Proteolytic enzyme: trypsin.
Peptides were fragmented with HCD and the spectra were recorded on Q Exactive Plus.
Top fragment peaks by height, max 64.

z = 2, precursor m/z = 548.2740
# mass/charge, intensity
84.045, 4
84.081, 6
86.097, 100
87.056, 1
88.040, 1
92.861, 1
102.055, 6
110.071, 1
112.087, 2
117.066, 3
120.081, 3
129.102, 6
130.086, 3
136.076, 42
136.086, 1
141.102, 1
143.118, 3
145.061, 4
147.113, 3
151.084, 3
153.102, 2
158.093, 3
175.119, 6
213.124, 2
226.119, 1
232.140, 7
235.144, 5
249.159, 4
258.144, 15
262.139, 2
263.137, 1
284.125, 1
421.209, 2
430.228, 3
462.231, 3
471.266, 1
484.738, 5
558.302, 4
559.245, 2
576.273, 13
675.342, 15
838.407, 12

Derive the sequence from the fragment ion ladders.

The neutral mass calculated from the precursor m/z 548.2740 and charge 2+ is 1094.533 Da.

The y ions, taken from the C-terminus, build up from water plus a proton (19.018):
y1 175.119: +156.101 = R
y2 232.140: +57.021 = G
y4 462.231: +230.091 = a gap, perhaps E + T, or M + V
y5 576.273: +114.042 = N
y6 675.342: +99.069 = V
y7 838.407: +163.065 = Y
Going from the last y ion to the whole peptide (MH+): 257.13 = a gap, perhaps A + W, or E + K, or R + T

Start at 1.007 (a proton) and follow the b series from the N-terminus:
b2 145.061: +144.054 = a gap, perhaps G + S
b3 258.144: +113.083 = L/I
b4 421.209: +163.065 = Y

From these steps alone: {144.054}LYVN{230.091}GR. Any L could be I.

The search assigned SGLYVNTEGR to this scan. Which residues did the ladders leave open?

144.054: SG, 144.053 by calculation
230.091: TE, 230.090 by calculation
Its calculated mass is 1094.536 Da, and the precursor gives 1094.533.

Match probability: 99%
Fragment ions: 175.119 y1; 232.140 y2; 462.231 y4; 576.273 y5; 675.342 y6; 838.407 y7; 145.061 b2; 258.144 b3; 421.209 b4; 158.093 y1-NH3; 559.245 y5-NH3; 117.066 a2; 235.144 int YV-CO; 263.137 int YV; 84.045 imm E-H2O; 86.097 imm L/I; 87.056 imm N; 102.055 imm E; 112.087 imm R-NH3; 136.076 imm Y